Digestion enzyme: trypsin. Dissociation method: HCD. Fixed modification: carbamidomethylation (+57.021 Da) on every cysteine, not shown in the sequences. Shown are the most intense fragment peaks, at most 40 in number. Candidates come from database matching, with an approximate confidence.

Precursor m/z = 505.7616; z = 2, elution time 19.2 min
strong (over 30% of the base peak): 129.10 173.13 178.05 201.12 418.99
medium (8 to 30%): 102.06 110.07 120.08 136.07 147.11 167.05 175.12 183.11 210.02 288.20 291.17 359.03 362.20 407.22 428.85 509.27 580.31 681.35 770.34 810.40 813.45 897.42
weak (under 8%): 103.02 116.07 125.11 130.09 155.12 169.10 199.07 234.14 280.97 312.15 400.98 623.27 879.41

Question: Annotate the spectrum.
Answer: 147.11 -> y1 +K | 234.14 -> y2 +S | 291.17 -> y3 +G | 362.20 -> y4 +A | 509.27 -> y5 +F | 580.31 -> y6 +A | 681.35 -> y7 +T | 810.40 -> y8 +E | 897.42 -> y9 +S | 201.12 -> b2 +LS | 129.10 -> y1-18 | 130.09 -> y1-17 | 879.41 -> y9-18 | 183.11 -> b2-18 | 312.15 -> b3-18 | 173.13 -> a2 | 102.06 -> immonium E | 120.08 -> immonium F

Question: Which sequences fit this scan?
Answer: LSETAFAGSK
Chance of being right: 99%

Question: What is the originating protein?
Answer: Fibrocystin-L (PKHD1L1, Q86WI1), residues 3172 to 3181.

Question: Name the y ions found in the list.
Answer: y1, y2, y3, y4, y5, y6, y7, y8 and y9.